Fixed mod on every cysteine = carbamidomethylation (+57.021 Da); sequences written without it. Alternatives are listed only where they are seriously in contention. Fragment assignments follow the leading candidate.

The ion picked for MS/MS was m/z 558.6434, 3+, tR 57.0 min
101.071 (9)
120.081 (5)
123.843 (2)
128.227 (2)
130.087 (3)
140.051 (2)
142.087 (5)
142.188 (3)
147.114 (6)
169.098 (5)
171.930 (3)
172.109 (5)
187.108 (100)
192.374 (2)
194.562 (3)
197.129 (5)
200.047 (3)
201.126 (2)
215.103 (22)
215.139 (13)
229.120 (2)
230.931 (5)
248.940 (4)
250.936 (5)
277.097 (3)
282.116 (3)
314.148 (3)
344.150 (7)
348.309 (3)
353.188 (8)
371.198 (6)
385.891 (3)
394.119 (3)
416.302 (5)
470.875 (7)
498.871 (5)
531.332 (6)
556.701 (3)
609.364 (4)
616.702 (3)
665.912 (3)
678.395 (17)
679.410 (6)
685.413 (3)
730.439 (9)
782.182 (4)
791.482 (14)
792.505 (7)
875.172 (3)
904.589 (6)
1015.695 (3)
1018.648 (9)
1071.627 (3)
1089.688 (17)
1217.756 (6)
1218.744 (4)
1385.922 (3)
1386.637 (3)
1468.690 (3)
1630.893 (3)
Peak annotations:
ion	m/z
y1	147.114
y3	416.302
y4	531.332
y5	678.395
y6	791.482
y10²⁺	609.364
y11²⁺	665.912
b2	215.103
b3	344.150
y1-NH3	130.087
y9-H2O	1071.627
a2	187.108
int(VE-CO)	201.126
int(VE)	229.120
int(QAN)	314.148
int(EIQ-H2O)	353.188
int(EIQ)	371.198
immonium Q	101.071
immonium F	120.081
Top candidate: DVEIQANLLFDRLK [99%]
PTMs: none; Molecular formula: C75H124N20O23; Share of listed intensity explained: 54%; Cleavages seen: 8 of 13; Order not fixed by the main ion series: D1-V2, Q5-L8, R12-L13

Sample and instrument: The sample originates from Homo sapiens. Digestion enzyme: trypsin. MS2 fragmentation method: HCD.